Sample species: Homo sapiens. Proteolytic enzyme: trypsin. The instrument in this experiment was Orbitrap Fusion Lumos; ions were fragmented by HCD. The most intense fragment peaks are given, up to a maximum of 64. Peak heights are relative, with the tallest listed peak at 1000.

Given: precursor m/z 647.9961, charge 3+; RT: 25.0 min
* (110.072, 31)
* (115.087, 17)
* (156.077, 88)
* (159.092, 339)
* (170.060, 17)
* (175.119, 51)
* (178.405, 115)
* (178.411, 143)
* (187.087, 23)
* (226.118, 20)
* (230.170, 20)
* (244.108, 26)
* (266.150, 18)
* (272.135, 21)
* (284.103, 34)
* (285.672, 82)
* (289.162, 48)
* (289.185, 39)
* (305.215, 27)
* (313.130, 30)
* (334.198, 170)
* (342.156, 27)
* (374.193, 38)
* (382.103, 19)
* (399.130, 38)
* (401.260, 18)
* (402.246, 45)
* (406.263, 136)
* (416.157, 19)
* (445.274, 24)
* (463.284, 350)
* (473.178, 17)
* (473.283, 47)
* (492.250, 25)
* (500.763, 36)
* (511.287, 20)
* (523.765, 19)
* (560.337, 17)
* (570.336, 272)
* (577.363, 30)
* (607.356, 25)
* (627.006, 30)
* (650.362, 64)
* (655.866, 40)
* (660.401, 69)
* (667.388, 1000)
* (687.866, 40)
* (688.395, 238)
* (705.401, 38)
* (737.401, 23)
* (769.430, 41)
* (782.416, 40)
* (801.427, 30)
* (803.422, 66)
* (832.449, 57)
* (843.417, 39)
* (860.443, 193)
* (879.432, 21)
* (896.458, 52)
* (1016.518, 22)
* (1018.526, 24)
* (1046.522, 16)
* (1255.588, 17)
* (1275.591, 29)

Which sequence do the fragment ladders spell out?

The precursor appears at m/z 647.9961 with charge 3+; its neutral mass is 1940.966 Da.

Start at 19.018 (water plus a proton) and follow the y series from the C-terminus:
y1 175.119: +156.101 = R
y2 289.162: +114.043 = N
y3 402.246: +113.084 = L/I
y4 473.283: +71.037 = A
y5 570.336: +97.053 = P
y6 667.388: +97.052 = P
y7 782.416: +115.028 = D
y8 896.458: +114.042 = N
From: last y ion; to: whole peptide (MH+); difference: 1045.52 = an open gap

b fragments, read from the N-terminus, starting with one proton (1.007):
b1 406.263: +405.256 = T with the terminal +304.21
b2 463.284: +57.021 = G
b3 560.337: +97.053 = P
b4 688.395: +128.058 = Q
b5 803.422: +115.027 = tentatively D
b6 860.443: +57.021 = G
b7 1046.522: +186.079 = W
b9 1275.591: +229.069 = a mass that would fit D + N

What the steps support is (tmtpro)-TGPQ{115.027}GWNDPPALNR; they leave the rest open. Leu and Ile weigh the same, so both are written L.

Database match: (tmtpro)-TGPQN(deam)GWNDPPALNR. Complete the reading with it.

115.027 Da is N(deam), whose residues add up to 115.027.
Whole peptide: calculated 1940.967 Da, measured 1940.966.

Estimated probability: 0.99
Peak annotations: {"y6": 667.388, "b2": 463.284, "imm. W": 159.092, "y5": 570.336, "b4": 688.395, "b6": 860.443, "y6²⁺": 334.198, "b1": 406.263, "y5²⁺": 285.672, "a4": 660.401, "b5": 803.422, "y6-NH3": 650.362, "a6": 832.449, "y8": 896.458, "y1": 175.119, "y2": 289.162, "y4": 473.283, "y3": 402.246, "y7": 782.416, "b6-NH3": 843.417, "b9": 1275.591, "whole tag": 305.215, "internal GW": 244.108, "a7": 1018.526, "b2-H2O": 445.274, "y8-NH3": 879.432, "y2-NH3": 272.135, "internal PQ": 226.118, "internal WND": 416.157, "internal PPA": 266.150, "internal N(deam)GWN": 473.178, "b3": 560.337, "b7": 1046.522}